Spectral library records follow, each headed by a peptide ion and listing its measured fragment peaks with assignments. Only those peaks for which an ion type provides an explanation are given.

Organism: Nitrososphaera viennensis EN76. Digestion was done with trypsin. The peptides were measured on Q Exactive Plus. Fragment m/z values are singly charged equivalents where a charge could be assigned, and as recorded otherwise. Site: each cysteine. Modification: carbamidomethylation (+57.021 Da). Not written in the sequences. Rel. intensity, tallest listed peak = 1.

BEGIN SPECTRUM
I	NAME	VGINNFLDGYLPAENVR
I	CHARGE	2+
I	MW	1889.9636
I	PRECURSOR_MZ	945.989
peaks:
685.363	1.00 (y6)
1133.559	0.72 (y10)
1018.530	0.71 (y9)
1246.642	0.71 (y11)
798.449	0.34 (y7)
1393.710	0.25 (y12)
481.240	0.17 (b5-NH3)
628.308	0.13 (b6-NH3)
274.187	0.12 (y2)
376.161	0.12 (internal NNF)
961.509	0.12 (y8)
229.093	0.11 (internal NN)
175.119	0.09 (y1)
388.229	0.09 (y3)
1621.790	0.08 (y14)
1507.757	0.07 (y13)
645.333	0.06 (b6)
384.225	0.06 (b4)
517.272	0.06 (y4)
228.134	0.05 (internal IN)
285.155	0.05 (internal GIN)
668.339	0.05 (y6-NH3)
498.268	0.04 (b5)
169.097	0.04 (internal PA)
270.181	0.03 (b3)
588.311	0.03 (y5)
741.391	0.03 (b7-NH3)
489.247	0.03 (internal INNF)
262.118	0.02 (internal NF)
873.445	0.01 (b8)
342.176	0.01 (internal INN)
617.336	0.01 (a6)
399.200	0.01 (internal GINN)
157.098	0.01 (b2)
136.076	0.01 (imm. Y)
END SPECTRUM
Certainty: secure

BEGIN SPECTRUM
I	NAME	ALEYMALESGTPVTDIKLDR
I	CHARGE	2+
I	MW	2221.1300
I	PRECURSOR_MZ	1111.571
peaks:
1430.743	1.00 (y13)
1056.598	0.92 (y9)
1214.677	0.68 (y11)
1301.708	0.62 (y12)
1543.829	0.46 (y14)
314.172	0.41 (b3)
608.275	0.40 (b5)
679.315	0.29 (b6)
157.134	0.25 (a2)
185.129	0.24 (b2)
644.409	0.20 (y5)
175.118	0.19 (y1)
477.243	0.14 (b4)
END SPECTRUM
Certainty: secure